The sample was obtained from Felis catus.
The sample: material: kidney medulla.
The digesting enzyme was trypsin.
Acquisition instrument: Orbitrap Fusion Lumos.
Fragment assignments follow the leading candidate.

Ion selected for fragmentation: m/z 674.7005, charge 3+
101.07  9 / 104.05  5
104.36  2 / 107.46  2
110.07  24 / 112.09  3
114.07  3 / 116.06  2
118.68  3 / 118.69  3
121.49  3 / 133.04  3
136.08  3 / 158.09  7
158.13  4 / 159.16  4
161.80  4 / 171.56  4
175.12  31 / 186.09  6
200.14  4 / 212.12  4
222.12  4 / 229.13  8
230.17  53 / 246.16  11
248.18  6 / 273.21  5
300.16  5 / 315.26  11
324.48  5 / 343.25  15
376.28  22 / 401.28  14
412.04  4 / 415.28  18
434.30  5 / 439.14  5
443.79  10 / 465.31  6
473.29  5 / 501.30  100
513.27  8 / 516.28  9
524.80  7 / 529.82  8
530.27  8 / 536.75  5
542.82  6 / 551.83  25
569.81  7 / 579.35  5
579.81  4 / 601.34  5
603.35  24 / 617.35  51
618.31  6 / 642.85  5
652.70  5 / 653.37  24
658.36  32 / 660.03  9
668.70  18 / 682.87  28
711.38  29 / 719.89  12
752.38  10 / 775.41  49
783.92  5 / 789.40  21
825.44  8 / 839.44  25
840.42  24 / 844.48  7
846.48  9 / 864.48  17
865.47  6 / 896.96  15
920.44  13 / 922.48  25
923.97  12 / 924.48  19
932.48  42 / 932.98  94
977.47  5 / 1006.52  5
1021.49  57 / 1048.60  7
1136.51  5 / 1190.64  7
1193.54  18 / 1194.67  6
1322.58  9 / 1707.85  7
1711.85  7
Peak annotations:
ion	m/z
Q immonium	101.07
M immonium	104.05
R-NH3 immonium	112.09
y1-NH3	158.09
y1	175.12
int(GQ)	186.09
y2-NH3	229.13
tag ion	230.17
y2	246.16
a1	315.26
b1	343.25
b3++	415.28
b4++	443.79
y4	473.29
b5++	501.30
b6-H2O++	542.82
b6++	551.83
y5	601.34
b7++	617.35
y6	658.36
p-H2O+++	668.70
b8++	682.87
b9++	711.38
b10++	775.41
y7	789.40
b11++	839.44
y13++	840.42
y8	920.44
y9	1021.49
y10	1136.51
y11	1193.54
y12	1322.58
Peptide: (tmt)-LK(tmt)EGDTMMGQQVAR
Confidence: secure, 99%
Modified residues: a TMT 6/10/11-plex tag on the N-terminus and a TMT 6/10/11-plex tag on K2 | Chemical formula: C79[13C]8H150N22[15N]2O26S2 | Precursor mass error: -0.3 ppm | Explained intensity: 54% | Measured neutral mass: 2021.080 Da